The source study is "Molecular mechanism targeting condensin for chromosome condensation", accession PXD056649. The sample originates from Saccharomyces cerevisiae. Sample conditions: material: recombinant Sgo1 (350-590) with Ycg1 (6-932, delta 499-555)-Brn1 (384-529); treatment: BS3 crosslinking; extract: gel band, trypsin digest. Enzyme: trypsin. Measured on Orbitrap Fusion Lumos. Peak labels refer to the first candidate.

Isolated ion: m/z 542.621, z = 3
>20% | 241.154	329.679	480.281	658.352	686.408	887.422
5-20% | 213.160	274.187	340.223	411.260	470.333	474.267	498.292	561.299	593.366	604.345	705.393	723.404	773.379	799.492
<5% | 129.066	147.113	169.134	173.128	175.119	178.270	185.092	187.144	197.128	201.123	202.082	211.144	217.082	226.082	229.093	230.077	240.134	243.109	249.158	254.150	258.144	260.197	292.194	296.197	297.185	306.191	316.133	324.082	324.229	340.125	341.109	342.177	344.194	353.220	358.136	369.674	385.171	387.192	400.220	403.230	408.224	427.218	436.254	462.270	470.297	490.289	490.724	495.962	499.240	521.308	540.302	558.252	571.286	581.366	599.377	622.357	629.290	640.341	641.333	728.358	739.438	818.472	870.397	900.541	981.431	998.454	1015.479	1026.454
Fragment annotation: 175.12 -> y1 +R, 274.19 -> y2 +V, 403.23 -> y3 +E, 474.27 -> y4 +A, 561.30 -> y5 +S, 658.35 -> y6 +P, 329.68 -> y6²⁺, 773.38 -> y7 +D, 387.19 -> y7²⁺, 887.42 -> y8 +N, 1015.48 -> y9 +Q, 241.15 -> b2 +[Delta:H(2)C(2)]-TL, 340.22 -> b3 +V, 411.26 -> b4 +A, 498.29 -> b5 +S, 739.44 -> b7 +IQ, 640.34 -> y6-H2O, 870.40 -> y8-NH3, 998.45 -> y9-NH3, 499.24 -> y9-H2O²⁺, 480.28 -> b5-H2O, 593.37 -> b6-H2O, 213.16 -> a2, 470.30 -> a5, 173.13 -> int. SI-CO, 185.09 -> int. PS, 201.12 -> int. SI, 202.08 -> int. ND-CO, 230.08 -> int. ND, 240.13 -> int. VAS-H2O, 243.11 -> int. QN, 258.14 -> int. VAS, 358.14 -> int. QND, 385.17 -> int. PSAE, 400.22 -> int. ASIQ
Leading candidate: [Delta:H(2)C(2)]-TLVASIQNDPSAEVR (85%)
Modified residues: an acetaldehyde adduct on the N-terminus; Theoretical neutral mass: 1624.8420 Da; Source protein: Condensin complex subunit 3 (YCG1, Q06680); Residues: 209-223; Protein's organism: Saccharomyces cerevisiae; Neutral mass: 1624.841 Da